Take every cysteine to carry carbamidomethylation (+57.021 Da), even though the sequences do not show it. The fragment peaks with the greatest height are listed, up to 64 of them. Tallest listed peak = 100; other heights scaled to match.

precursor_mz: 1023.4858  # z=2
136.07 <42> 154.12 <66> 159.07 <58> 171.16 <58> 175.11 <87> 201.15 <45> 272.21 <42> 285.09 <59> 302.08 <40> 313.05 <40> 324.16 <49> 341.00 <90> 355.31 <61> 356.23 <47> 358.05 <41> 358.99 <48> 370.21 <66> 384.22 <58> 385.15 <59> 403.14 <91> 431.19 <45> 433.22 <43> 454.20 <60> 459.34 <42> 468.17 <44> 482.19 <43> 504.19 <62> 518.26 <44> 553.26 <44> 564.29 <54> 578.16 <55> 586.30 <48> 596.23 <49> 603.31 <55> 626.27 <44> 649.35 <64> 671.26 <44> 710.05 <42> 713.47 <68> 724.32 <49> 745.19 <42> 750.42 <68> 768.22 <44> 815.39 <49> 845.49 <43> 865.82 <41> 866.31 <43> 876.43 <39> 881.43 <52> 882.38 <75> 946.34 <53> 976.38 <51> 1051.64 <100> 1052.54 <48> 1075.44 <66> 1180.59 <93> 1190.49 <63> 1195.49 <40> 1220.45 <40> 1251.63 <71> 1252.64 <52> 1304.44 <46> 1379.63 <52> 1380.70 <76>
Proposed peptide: WDTYTQAEGIMFSLIDR - 99%
PTMs: none; Precursor error: +0.3 ppm; Bonds covered: 9 of 16; Protein: Proline--tRNA ligase (proS, Q116D3); Position in protein: 86-102; Species: Trichodesmium erythraeum
Fragment matches:
  136.07 Y immonium
  175.11 y1
  302.08 b2
  385.15 b3-H2O
  403.14 b3 or y3
  603.31 y5
  626.27 y11²⁺
  750.42 y6
  866.31 b7
  881.43 y7
  1051.64 y9
  1052.54 y9 13C
  1180.59 y10
  1251.63 y11
  1252.64 y11 13C
  1379.63 y12

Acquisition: Sample: Trichodesmium erythraeum IMS101. Recorded for this sample: strain: IMS101. The digest was prepared with trypsin. Spectra from Orbitrap Fusion. The fragment scans are low resolution (about ±0.5 m/z).